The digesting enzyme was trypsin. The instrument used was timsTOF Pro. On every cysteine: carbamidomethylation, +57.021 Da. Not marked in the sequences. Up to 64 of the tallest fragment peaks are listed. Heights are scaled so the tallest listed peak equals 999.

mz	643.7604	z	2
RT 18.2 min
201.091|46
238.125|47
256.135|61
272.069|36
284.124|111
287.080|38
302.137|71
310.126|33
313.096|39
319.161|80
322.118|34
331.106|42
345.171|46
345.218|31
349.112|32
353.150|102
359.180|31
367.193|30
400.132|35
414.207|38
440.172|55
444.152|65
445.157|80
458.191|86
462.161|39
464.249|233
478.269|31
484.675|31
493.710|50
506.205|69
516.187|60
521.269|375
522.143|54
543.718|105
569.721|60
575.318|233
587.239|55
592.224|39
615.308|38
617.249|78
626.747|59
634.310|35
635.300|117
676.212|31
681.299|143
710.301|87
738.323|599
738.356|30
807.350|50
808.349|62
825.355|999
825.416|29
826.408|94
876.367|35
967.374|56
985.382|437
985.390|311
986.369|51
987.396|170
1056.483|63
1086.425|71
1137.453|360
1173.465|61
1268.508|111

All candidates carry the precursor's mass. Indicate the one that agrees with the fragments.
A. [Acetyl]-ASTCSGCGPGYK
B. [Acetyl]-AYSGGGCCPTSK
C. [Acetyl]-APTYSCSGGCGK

Best fit: A
Number of matched b and y ions: 14 for A, 2 for B and 2 for C.

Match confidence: 0.99
Labelled peaks: 825.355 y8 | 738.323 y7 | 521.269 y5 | 985.390 y9 | 464.249 y4 | 681.299 y6 | 284.124 b3-H2O | 543.718 y10^2 | 302.137 b3 | 1086.425 y10 | 444.152 b4-H2O | 1173.465 y11 | 967.374 y9-H2O | 587.239 y11^2 | 807.350 y8-H2O | 201.091 b2 | 462.161 b4 | 484.675 y9-NH3^2 | 367.193 y3